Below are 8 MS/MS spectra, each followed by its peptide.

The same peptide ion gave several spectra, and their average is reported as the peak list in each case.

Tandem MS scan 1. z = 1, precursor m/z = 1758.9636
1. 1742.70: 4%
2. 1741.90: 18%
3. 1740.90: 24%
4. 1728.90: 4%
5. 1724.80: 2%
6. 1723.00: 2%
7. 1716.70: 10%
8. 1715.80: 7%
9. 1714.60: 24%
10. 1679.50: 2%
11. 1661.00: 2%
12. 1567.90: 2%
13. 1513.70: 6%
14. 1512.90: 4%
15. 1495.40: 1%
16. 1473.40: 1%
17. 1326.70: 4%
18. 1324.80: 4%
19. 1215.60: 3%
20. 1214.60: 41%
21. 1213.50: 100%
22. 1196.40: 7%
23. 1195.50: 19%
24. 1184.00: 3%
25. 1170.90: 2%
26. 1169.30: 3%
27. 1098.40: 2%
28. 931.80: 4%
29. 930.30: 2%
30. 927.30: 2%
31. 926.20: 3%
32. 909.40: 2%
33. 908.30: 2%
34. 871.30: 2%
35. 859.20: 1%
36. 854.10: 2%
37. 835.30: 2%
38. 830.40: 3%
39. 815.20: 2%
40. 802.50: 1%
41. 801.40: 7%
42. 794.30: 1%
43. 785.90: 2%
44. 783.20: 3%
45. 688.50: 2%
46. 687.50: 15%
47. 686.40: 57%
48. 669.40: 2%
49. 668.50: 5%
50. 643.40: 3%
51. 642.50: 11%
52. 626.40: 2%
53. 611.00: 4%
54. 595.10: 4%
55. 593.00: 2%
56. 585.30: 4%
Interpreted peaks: 686.40 (y6) | 1213.50 (y11) | 1195.50 (y11-18) | 1740.90 (precursor-18) | 687.50 (y6 13C) | 1196.40 (y11-18 13C) | 1214.60 (y11 13C)
Proposed sequence: VFVAEPSVEDTIAILR
Reliability: very likely
Chemical formula: C80H131N19O25

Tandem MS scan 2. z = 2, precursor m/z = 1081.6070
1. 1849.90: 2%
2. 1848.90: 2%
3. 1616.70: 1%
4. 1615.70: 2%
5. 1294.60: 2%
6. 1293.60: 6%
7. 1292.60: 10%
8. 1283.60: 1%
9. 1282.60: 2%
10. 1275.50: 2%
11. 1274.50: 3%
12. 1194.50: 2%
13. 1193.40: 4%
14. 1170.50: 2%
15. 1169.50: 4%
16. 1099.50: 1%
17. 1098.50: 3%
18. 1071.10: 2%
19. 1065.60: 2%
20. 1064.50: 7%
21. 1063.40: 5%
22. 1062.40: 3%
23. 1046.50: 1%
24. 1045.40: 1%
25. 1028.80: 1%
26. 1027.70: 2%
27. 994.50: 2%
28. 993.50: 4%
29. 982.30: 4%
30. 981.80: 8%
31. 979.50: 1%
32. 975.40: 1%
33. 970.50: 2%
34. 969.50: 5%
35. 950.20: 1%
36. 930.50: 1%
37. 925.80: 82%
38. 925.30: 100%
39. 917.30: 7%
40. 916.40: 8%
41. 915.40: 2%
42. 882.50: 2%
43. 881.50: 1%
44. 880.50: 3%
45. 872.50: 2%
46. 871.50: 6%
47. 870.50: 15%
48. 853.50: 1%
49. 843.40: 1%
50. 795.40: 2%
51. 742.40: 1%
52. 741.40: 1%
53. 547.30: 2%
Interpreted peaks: 870.50 (y8) | 969.50 (y9) | 1098.50 (y10) | 1169.50 (y11) | 925.30 (y18(2+)) | 981.80 (y19(2+)) | 880.50 (b9) | 993.50 (b10) | 1064.50 (b11) | 1193.40 (b12) | 1292.60 (b13) | 1274.50 (b13-18) | 871.50 (y8 13C) | 881.50 (b9 13C) | 970.50 (y9 13C) | 994.50 (b10 13C) | 1065.60 (b11 13C) | 1099.50 (y10 13C) | 1170.50 (y11 13C) | 1194.50 (b12 13C) | 1275.50 (b13-18 13C) | 1293.60 (b13 13C)
Proposed sequence: SIIPPGTTLLAEVPLLDNNGK
Reliability: very likely
Chemical formula: C97H164N24O31

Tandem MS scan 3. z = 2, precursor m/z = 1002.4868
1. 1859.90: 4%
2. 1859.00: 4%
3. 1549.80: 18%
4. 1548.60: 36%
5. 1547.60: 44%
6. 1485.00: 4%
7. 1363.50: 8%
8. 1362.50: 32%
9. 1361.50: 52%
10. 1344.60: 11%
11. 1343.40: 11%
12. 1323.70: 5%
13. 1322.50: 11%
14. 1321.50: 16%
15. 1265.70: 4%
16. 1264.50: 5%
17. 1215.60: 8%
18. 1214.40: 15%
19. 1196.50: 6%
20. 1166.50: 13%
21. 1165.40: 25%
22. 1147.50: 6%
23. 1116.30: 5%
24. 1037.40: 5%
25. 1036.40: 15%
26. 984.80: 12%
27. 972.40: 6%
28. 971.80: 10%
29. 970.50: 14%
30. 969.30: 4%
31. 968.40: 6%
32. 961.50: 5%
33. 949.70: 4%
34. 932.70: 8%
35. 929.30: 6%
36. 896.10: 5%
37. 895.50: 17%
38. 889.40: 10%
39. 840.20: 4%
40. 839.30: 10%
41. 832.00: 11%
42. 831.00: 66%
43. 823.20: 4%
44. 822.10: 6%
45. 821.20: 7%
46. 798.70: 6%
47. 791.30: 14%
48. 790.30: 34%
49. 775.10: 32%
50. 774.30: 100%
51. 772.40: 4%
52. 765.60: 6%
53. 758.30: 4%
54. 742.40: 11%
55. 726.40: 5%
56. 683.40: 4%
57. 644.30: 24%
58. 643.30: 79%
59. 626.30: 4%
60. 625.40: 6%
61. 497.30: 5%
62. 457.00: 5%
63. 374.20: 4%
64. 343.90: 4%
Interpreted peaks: 374.20 (y3) | 643.30 (y6) | 790.30 (y7) | 889.40 (y8) | 1036.40 (y9) | 1165.40 (y10) | 1264.50 (y11) | 1321.50 (y12) | 1547.60 (y14) | 774.30 (y14(2+)) | 831.00 (y15(2+)) | 895.50 (y16(2+)) | 683.40 (b6) | 839.30 (b8) | 968.40 (b9) | 1214.40 (b11) | 1361.50 (b12) | 772.40 (y7-18) | 1147.50 (y10-18) | 821.20 (b8-18) | 1196.50 (b11-18) | 1343.40 (b12-18) | 644.30 (y6 13C) | 791.30 (y7 13C) | 840.20 (b8 13C) | 969.30 (b9 13C) | 1037.40 (y9 13C) | 1166.50 (y10 13C) | 1215.60 (b11 13C) | 1265.70 (y11 13C) | 1322.50 (y12 13C) | 1362.50 (b12 13C) | 1548.60 (y14 13C)
Proposed sequence: TIELPEGVEM[Oxidation]VM[Oxidation]PGDNIK
Reliability: near certain
Chemical formula: C85H142N20O31S2

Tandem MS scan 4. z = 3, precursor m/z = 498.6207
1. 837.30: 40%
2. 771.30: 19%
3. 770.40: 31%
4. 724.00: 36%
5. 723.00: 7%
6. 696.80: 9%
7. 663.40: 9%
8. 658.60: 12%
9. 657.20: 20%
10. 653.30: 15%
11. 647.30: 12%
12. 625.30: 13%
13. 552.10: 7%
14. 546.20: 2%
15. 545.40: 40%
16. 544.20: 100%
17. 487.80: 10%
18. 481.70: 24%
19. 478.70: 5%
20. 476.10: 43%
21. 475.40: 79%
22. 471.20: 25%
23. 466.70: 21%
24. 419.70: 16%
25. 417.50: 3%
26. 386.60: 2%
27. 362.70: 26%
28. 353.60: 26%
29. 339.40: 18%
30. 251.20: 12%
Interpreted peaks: 544.20 (y4) | 657.20 (y5) | 770.40 (y6) | 552.10 (b5) | 653.30 (b6) | 724.00 (b7) | 362.70 (b7(2+)) | 837.30 (b8) | 419.70 (b8(2+)) | 475.40 (b9(2+)) | 353.60 (b7-18(2+)) | 466.70 (b9-18(2+)) | 771.30 (y6 13C)
Proposed sequence: VQPINTALIPNWK
Reliability: very likely
Chemical formula: C70H112N18O18

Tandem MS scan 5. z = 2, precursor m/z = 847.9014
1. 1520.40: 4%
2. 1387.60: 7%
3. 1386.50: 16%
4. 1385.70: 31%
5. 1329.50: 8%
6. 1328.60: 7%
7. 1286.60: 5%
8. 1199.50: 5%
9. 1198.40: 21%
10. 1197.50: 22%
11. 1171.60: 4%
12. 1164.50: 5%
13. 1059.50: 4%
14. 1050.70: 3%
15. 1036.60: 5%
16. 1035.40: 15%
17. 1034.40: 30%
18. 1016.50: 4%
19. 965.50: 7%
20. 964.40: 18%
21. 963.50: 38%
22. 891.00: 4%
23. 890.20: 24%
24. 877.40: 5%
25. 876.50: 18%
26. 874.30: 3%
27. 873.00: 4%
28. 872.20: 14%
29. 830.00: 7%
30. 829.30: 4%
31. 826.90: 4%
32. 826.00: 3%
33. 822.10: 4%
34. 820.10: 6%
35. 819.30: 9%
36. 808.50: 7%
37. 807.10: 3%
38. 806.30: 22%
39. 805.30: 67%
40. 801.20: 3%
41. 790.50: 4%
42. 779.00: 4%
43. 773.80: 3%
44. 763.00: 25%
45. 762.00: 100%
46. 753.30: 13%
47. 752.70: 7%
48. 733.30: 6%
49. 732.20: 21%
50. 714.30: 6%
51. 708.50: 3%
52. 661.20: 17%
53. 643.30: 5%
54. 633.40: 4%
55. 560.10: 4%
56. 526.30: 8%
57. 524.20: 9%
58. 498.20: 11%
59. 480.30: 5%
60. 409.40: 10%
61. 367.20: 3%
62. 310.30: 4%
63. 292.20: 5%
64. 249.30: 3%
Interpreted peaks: 409.40 (y3) | 524.20 (y4) | 805.30 (y7) | 876.50 (y8) | 963.50 (y9) | 1034.40 (y10) | 1197.50 (y11) | 1328.60 (y12) | 1385.70 (y13) | 762.00 (y14(2+)) | 310.30 (b3) | 367.20 (b4) | 498.20 (b5) | 661.20 (b6) | 732.20 (b7) | 819.30 (b8) | 890.20 (b9) | 1171.60 (b12) | 1286.60 (b13) | 1016.50 (y10-18) | 292.20 (b3-18) | 480.30 (b5-18) | 643.30 (b6-18) | 714.30 (b7-18) | 801.20 (b8-18) | 872.20 (b9-18) | 633.40 (a6) | 733.30 (b7 13C) | 806.30 (y7 13C) | 877.40 (y8 13C) | 964.40 (y9 13C) | 1035.40 (y10 13C) | 1198.40 (y11 13C) | 1386.50 (y13 13C)
Proposed sequence: TAHGMYASAPALDFSR
Reliability: near certain
Chemical formula: C74H111N21O23S

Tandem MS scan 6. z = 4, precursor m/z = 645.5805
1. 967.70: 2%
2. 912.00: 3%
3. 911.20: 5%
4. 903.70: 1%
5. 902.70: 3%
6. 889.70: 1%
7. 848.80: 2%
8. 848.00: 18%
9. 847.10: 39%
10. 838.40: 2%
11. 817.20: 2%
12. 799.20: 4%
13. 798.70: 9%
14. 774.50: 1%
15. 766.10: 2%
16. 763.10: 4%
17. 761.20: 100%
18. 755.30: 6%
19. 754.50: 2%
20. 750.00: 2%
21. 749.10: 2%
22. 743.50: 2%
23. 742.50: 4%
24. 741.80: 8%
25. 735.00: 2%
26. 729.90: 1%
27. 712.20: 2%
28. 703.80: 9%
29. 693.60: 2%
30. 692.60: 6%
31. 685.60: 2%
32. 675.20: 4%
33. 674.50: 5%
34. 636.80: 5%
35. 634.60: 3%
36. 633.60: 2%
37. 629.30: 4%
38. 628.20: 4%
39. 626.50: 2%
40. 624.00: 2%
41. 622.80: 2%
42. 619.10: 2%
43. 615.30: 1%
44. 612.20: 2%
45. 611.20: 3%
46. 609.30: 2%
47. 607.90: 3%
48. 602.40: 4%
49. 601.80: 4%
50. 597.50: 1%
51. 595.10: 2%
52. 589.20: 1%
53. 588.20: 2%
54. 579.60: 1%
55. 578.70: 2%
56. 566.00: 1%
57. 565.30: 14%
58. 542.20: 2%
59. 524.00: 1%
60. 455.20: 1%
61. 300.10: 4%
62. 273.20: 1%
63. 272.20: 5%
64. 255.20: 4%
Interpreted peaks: 692.60 (y11(2+)) | 847.10 (y14(2+)) | 565.30 (y14(3+)) | 300.10 (b2) | 628.20 (b6-18) | 272.20 (a2) | 798.70 (y13(2+) or y21(3+))
Proposed sequence: WLGDSSLQPLVNLVQHHETSYR
Reliability: near certain
Chemical formula: C115H175N33O35

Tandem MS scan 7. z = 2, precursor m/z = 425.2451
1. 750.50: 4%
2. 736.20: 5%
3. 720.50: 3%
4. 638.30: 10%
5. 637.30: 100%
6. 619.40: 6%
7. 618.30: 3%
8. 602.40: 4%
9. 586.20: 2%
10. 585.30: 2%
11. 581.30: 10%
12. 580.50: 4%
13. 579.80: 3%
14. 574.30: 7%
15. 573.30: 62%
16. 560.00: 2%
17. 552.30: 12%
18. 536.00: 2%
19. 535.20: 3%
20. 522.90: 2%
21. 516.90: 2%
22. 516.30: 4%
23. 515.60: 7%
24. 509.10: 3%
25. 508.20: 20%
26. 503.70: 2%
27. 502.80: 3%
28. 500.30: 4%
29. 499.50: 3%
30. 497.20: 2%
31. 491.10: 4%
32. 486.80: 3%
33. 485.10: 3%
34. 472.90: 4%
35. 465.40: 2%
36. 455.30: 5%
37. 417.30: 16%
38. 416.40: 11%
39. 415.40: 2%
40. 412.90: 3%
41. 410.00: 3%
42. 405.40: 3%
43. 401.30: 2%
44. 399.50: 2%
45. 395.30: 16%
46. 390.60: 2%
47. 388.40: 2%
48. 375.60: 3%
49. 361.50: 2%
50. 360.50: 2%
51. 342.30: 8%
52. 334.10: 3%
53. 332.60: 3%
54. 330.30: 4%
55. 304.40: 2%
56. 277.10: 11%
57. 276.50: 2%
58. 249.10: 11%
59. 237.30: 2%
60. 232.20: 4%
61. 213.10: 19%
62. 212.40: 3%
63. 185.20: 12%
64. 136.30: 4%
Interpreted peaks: 232.20 (y2) | 395.30 (y3) | 508.20 (y4) | 637.30 (y5) | 750.50 (y6) | 213.10 (b2) | 342.30 (b3) | 455.30 (b4) | 618.30 (b5) | 619.40 (y5-18) | 185.20 (a2) | 416.40 (precursor-18(2+)) | 509.10 (y4 13C) | 638.30 (y5 13C)
Proposed sequence: VLELYGR
Reliability: near certain
Chemical formula: C39H64N10O11

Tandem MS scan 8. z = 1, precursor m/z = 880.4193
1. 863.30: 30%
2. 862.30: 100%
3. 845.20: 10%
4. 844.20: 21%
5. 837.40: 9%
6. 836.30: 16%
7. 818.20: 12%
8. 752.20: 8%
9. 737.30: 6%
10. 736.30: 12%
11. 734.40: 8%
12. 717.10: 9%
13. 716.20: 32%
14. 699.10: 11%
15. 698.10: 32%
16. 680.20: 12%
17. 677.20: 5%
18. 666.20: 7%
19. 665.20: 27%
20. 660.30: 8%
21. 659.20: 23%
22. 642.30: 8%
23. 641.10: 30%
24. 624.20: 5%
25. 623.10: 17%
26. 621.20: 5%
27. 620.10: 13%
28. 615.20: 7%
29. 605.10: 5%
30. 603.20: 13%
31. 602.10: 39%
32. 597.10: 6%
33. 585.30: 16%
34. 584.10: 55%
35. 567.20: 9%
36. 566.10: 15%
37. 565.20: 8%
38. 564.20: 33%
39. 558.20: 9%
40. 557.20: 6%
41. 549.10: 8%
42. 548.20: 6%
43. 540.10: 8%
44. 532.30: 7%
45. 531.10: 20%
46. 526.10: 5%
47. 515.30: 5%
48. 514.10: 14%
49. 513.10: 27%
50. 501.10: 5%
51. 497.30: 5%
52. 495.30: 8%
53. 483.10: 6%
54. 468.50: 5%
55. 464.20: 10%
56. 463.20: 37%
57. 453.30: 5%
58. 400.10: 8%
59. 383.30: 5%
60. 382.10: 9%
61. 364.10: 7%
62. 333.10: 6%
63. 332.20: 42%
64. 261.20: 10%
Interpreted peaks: 332.20 (y4) | 463.20 (y5) | 564.20 (y6) | 665.20 (y7) | 736.30 (y8) | 734.40 (b9) | 400.10 (b5-18) | 531.10 (b6-18) | 602.10 (b7-18) | 659.20 (b8-18) | 716.20 (b9-18) | 862.30 (precursor-18) | 464.20 (y5 13C) | 565.20 (y6 13C) | 603.20 (b7-18 13C) | 660.30 (b8-18 13C) | 666.20 (y7 13C) | 717.10 (b9-18 13C) | 737.30 (y8 13C)
Proposed sequence: SGATTMAGGK
Reliability: near certain
Chemical formula: C34H61N11O14S

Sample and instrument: Taxonomy: Escherichia coli. Fragmentation was carried out by CID. Fragment m/z values are accurate only to about 0.5.